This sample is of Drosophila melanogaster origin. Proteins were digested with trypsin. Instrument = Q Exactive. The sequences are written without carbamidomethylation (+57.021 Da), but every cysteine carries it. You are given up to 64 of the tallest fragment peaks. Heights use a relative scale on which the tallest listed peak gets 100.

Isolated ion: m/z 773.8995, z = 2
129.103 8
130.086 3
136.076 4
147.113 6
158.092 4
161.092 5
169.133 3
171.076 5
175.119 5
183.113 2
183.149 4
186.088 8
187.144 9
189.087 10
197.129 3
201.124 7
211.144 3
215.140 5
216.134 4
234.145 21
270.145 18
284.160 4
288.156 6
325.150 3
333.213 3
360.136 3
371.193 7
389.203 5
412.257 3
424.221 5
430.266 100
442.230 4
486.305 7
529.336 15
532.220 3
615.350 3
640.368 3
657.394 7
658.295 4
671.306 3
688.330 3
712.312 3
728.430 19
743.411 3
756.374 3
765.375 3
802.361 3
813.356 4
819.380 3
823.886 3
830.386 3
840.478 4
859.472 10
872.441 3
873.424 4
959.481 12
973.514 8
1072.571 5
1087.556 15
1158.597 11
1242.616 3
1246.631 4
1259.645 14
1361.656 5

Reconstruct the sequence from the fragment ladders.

Neutral precursor mass: 1545.784 Da, from m/z 773.8995 at charge 2+.

In the y series, reading runs from the C-terminus and begins at water plus a proton (19.018):
y1 147.113: +128.095 = K
y2 234.145: +87.032 = S
y3 333.213: +99.068 = V
y4 430.266: +97.053 = P
y5 529.336: +99.070 = V
y6 657.394: +128.058 = Q
y7 728.430: +71.036 = A
y8 859.472: +131.042 = M
y9 973.514: +114.042 = N
y10 1087.556: +114.042 = N
y11 1158.597: +71.041 = A
y12 1259.645: +101.048 = T
Gap between the last y ion and the whole peptide (MH+): 287.15 = maybe M + R, or T + W; order not shown

b ladder from the N-terminus, baseline proton = 1.007:
b2 189.087: +188.080 = maybe G + M, or S + T; order not shown
b3 288.156: +99.069 = V
b4 389.203: +101.047 = T
b? 688.330: +299.127 = a gap (residues unknown)

Putting the steps together: {188.080}VTANNMAQVPVSK. This is not a full sequence.

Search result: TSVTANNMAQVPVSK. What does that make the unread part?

TS accounts for the 188.080 gap (calc. 188.080).
The whole peptide comes to 1545.782 Da, against 1545.784 measured.

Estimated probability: 0.99
Identified fragments: 147.113 is y1+, 234.145 is y2+, 333.213 is y3+, 430.266 is y4+, 529.336 is y5+, 657.394 is y6+, 728.430 is y7+, 859.472 is y8+, 973.514 is y9+, 1087.556 is y10+, 1158.597 is y11+, 1259.645 is y12+, 189.087 is b2+, 288.156 is b3+, 389.203 is b4+, 688.330 is b7+, 129.103 is y1-H2O+, 130.086 is y1-NH3+, 216.134 is y2-H2O+, 412.257 is y4-H2O+, 640.368 is y6-NH3+, 1242.616 is y12-NH3+, 171.076 is b2-H2O+, 270.145 is b3-H2O+, 371.193 is b4-H2O+, 442.230 is b5-H2O+, 671.306 is b7-NH3+, 161.092 is a2+, 158.092 is internal AN-CO, 169.133 is internal VP-CO, 183.113 is internal VT-H2O, 186.088 is internal AN, 197.129 is internal VP, 201.124 is internal VT, 284.160 is internal PVS, 360.136 is internal NNM